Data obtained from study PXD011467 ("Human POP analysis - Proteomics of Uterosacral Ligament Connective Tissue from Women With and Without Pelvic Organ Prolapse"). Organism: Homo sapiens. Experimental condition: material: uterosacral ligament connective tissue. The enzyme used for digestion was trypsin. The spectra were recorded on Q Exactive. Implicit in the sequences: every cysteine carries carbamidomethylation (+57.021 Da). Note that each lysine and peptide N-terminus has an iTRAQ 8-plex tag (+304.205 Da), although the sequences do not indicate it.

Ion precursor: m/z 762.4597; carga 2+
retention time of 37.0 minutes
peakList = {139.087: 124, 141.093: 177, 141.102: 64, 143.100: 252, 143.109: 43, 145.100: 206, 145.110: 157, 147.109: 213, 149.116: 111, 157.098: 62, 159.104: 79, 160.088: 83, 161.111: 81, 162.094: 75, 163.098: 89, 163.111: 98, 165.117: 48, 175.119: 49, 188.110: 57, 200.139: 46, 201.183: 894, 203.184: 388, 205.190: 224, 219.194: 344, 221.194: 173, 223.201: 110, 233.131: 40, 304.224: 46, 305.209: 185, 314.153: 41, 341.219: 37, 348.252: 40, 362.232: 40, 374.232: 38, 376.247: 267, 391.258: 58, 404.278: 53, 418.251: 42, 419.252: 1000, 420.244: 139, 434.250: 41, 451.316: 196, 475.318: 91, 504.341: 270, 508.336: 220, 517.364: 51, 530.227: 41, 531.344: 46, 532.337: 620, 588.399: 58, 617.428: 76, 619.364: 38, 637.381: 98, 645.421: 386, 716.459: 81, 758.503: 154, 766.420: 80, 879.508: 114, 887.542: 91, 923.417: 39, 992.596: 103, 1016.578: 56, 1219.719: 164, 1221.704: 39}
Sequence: NIILEEGK (confidence 99%)
Modified residues: only the fixed ones; Chemical formula: C54[13C]14H118N16[15N]2O20; Theoretical neutral mass: 1522.9180 Da; Share of listed intensity explained: 40%; Backbone bonds with an ion: 7 of 7; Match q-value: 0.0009; Source protein: Cofilin-1 (CFL1, P23528); Protein positions: 46-53; Species: Homo sapiens; Measured neutral mass: 1522.905 Da; Residues whose order the peaks leave open: none
Peak labels:
451.316 → y1
508.336 → y2
637.381 → y3
766.420 → y4
879.508 → y5
992.596 → y6
419.252 → b1
532.337 → b2
645.421 → b3
758.503 → b4
887.542 → b5
1016.578 → b6
619.364 → y3-H2O
391.258 → a1
504.341 → a2
617.428 → a3
305.209 → tag ion